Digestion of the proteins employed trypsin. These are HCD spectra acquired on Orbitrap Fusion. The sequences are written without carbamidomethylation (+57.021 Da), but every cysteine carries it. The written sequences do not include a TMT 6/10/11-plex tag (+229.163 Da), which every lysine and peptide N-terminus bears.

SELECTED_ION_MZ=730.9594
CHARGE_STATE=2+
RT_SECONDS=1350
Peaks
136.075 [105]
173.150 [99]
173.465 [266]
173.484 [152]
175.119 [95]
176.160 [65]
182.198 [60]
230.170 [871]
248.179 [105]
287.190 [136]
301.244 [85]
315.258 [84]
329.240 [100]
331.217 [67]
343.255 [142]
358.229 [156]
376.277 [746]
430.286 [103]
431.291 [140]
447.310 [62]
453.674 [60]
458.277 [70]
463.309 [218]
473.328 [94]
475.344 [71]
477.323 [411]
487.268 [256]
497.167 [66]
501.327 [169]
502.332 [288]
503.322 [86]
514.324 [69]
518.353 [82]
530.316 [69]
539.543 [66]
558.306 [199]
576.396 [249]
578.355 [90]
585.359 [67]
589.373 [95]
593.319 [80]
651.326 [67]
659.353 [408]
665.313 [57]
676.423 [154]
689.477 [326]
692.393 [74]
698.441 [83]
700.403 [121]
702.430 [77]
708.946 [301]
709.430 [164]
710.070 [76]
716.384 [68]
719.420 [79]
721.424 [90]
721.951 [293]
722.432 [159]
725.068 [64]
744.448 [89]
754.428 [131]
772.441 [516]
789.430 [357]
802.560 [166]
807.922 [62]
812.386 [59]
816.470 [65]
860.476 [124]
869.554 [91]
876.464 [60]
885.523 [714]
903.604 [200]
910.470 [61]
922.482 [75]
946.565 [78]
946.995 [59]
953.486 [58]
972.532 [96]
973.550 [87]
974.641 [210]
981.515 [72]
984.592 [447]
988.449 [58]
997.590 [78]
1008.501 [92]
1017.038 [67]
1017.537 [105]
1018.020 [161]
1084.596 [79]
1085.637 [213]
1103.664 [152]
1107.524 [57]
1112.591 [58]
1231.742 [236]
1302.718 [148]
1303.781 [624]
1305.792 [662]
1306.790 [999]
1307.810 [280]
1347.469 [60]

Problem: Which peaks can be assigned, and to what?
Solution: 376.277 is y1, 477.323 is y2, 576.396 is y3, 689.477 is y4, 802.560 is y5, 903.604 is y6, 974.641 is y7, 287.190 is b1, 358.229 is b2, 487.268 is b3, 558.306 is b4, 659.353 is b5, 772.441 is b6, 885.523 is b7, 984.592 is b8, 1085.637 is b9, 754.428 is b6-H2O, 530.316 is a4, 744.448 is a6, 721.951 is prec-H2O++, 722.432 is prec-NH3++, 230.170 is whole tag

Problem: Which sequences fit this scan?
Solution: GAEATILVTK
Estimated probability: 0.99

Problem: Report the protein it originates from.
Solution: mannose-1-phosphate guanylyltransferase (CHLRE_16g672800v5, A8J3F9), residues 129 to 138.

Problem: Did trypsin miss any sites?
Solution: None present.

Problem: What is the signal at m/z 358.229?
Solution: The peak at m/z 358.229 is b2: the first 2 residues (GA), charge 1+.